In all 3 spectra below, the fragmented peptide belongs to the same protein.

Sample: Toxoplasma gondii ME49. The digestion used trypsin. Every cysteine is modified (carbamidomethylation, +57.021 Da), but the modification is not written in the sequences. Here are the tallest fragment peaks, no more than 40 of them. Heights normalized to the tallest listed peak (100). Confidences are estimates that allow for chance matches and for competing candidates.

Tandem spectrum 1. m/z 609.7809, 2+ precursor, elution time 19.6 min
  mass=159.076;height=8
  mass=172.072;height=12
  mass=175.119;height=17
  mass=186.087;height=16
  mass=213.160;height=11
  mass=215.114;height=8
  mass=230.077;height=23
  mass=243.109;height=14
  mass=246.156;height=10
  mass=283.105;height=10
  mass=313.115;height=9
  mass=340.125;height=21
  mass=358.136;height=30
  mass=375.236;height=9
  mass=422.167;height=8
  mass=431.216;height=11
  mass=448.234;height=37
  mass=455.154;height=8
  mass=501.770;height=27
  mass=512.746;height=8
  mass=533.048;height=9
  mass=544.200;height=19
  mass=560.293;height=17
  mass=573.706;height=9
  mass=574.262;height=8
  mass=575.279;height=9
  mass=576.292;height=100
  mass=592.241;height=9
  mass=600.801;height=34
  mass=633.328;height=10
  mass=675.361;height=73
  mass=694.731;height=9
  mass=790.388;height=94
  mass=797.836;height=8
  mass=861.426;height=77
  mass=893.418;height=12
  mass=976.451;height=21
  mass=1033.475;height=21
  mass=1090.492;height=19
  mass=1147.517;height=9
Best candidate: AGGGDADVQCLR
Certainty: very strong
Fragment matches:
  mass=159.076;height=8 (n/a)
  mass=172.072;height=12 (int(GGG))
  mass=175.119;height=17 (y1)
  mass=186.087;height=16 (b3)
  mass=213.160;height=11 (n/a)
  mass=215.114;height=8 (a4)
  mass=230.077;height=23 (int(GGD))
  mass=243.109;height=14 (b4)
  mass=246.156;height=10 (n/a)
  mass=283.105;height=10 (n/a)
  mass=313.115;height=9 (n/a)
  mass=340.125;height=21 (b5-H2O)
  mass=358.136;height=30 (b5)
  mass=375.236;height=9 (n/a)
  mass=422.167;height=8 (n/a)
  mass=431.216;height=11 (y7 2+)
  mass=448.234;height=37 (y3)
  mass=455.154;height=8 (n/a)
  mass=501.770;height=27 (n/a)
  mass=512.746;height=8 (n/a)
  mass=533.048;height=9 (n/a)
  mass=544.200;height=19 (b7)
  mass=560.293;height=17 (n/a)
  mass=573.706;height=9 (n/a)
  mass=574.262;height=8 (y11 2+)
  mass=575.279;height=9 (n/a)
  mass=576.292;height=100 (y4)
  mass=592.241;height=9 (n/a)
  mass=600.801;height=34 (n/a)
  mass=633.328;height=10 (n/a)
  mass=675.361;height=73 (y5)
  mass=694.731;height=9 (n/a)
  mass=790.388;height=94 (y6)
  mass=797.836;height=8 (n/a)
  mass=861.426;height=77 (y7)
  mass=893.418;height=12 (n/a)
  mass=976.451;height=21 (y8)
  mass=1033.475;height=21 (y9)
  mass=1090.492;height=19 (y10)
  mass=1147.517;height=9 (y11)

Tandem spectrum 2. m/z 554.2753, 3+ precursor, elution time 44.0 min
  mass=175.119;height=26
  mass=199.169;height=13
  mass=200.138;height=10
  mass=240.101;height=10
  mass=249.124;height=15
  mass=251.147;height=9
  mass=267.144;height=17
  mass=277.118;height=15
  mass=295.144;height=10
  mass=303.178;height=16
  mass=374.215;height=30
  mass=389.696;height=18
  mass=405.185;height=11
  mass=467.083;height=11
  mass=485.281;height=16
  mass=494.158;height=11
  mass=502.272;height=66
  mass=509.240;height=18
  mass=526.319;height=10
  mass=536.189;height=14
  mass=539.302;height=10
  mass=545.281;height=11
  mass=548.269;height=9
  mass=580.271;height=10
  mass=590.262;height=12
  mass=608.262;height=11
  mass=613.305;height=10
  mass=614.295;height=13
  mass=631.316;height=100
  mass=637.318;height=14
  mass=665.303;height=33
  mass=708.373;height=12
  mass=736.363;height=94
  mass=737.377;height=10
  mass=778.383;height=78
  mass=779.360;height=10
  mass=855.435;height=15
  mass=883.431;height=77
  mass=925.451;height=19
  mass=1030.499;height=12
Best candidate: LHEEVGAFFEQAQR
Certainty: very strong
Fragment matches:
  mass=175.119;height=26 (y1)
  mass=199.169;height=13 (n/a)
  mass=200.138;height=10 (n/a)
  mass=240.101;height=10 (n/a)
  mass=249.124;height=15 (int(FE-CO))
  mass=251.147;height=9 (n/a)
  mass=267.144;height=17 (n/a)
  mass=277.118;height=15 (int(FE))
  mass=295.144;height=10 (int(FF))
  mass=303.178;height=16 (y2)
  mass=374.215;height=30 (y3)
  mass=389.696;height=18 (y6 2+)
  mass=405.185;height=11 (n/a)
  mass=467.083;height=11 (n/a)
  mass=485.281;height=16 (n/a)
  mass=494.158;height=11 (n/a)
  mass=502.272;height=66 (y4)
  mass=509.240;height=18 (b4)
  mass=526.319;height=10 (n/a)
  mass=536.189;height=14 (n/a)
  mass=539.302;height=10 (n/a)
  mass=545.281;height=11 (n/a)
  mass=548.269;height=9 (parent-H2O 3+)
  mass=580.271;height=10 (b10 2+)
  mass=590.262;height=12 (n/a)
  mass=608.262;height=11 (n/a)
  mass=613.305;height=10 (y5-H2O)
  mass=614.295;height=13 (y5-NH3)
  mass=631.316;height=100 (y5)
  mass=637.318;height=14 (n/a)
  mass=665.303;height=33 (n/a)
  mass=708.373;height=12 (a7)
  mass=736.363;height=94 (b7)
  mass=737.377;height=10 (n/a)
  mass=778.383;height=78 (y6)
  mass=779.360;height=10 (n/a)
  mass=855.435;height=15 (a8)
  mass=883.431;height=77 (b8)
  mass=925.451;height=19 (y7)
  mass=1030.499;height=12 (b9)

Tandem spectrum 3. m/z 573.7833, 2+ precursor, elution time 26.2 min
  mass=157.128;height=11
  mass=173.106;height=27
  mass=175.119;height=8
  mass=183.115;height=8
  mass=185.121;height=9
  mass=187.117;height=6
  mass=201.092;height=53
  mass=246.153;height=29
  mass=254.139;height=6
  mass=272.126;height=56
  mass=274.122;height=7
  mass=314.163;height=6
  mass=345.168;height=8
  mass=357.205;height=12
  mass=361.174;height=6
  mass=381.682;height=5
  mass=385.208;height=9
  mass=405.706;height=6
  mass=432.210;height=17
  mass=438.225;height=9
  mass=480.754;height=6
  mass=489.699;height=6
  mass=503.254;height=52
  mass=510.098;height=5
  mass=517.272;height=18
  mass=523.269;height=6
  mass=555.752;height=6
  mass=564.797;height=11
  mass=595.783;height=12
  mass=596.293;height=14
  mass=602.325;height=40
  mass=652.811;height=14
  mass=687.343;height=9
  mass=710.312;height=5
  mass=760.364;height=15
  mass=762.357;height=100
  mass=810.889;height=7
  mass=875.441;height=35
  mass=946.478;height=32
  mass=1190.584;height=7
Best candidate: AEALCVAADAR
Certainty: very strong
Fragment matches:
  mass=157.128;height=11 (n/a)
  mass=173.106;height=27 (n/a)
  mass=175.119;height=8 (y1)
  mass=183.115;height=8 (n/a)
  mass=185.121;height=9 (n/a)
  mass=187.117;height=6 (n/a)
  mass=201.092;height=53 (n/a)
  mass=246.153;height=29 (y2)
  mass=254.139;height=6 (n/a)
  mass=272.126;height=56 (b3)
  mass=274.122;height=7 (int(LC))
  mass=314.163;height=6 (n/a)
  mass=345.168;height=8 (n/a)
  mass=357.205;height=12 (n/a)
  mass=361.174;height=6 (n/a)
  mass=381.682;height=5 (y7 2+)
  mass=385.208;height=9 (b4)
  mass=405.706;height=6 (n/a)
  mass=432.210;height=17 (n/a)
  mass=438.225;height=9 (y8 2+)
  mass=480.754;height=6 (n/a)
  mass=489.699;height=6 (n/a)
  mass=503.254;height=52 (y5)
  mass=510.098;height=5 (n/a)
  mass=517.272;height=18 (n/a)
  mass=523.269;height=6 (n/a)
  mass=555.752;height=6 (n/a)
  mass=564.797;height=11 (n/a)
  mass=595.783;height=12 (n/a)
  mass=596.293;height=14 (n/a)
  mass=602.325;height=40 (y6)
  mass=652.811;height=14 (n/a)
  mass=687.343;height=9 (n/a)
  mass=710.312;height=5 (n/a)
  mass=760.364;height=15 (n/a)
  mass=762.357;height=100 (y7)
  mass=810.889;height=7 (n/a)
  mass=875.441;height=35 (y8)
  mass=946.478;height=32 (y9)
  mass=1190.584;height=7 (n/a)

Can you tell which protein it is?
Mediator complex subunit MED17 (MED17, A0A125YGX7).

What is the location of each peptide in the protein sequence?
AEALCVAADAR (204-214), AGGGDADVQCLR (602-613), LHEEVGAFFEQAQR (804-817).

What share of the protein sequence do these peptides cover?
They account for 37 of the protein's 897 residues (4%).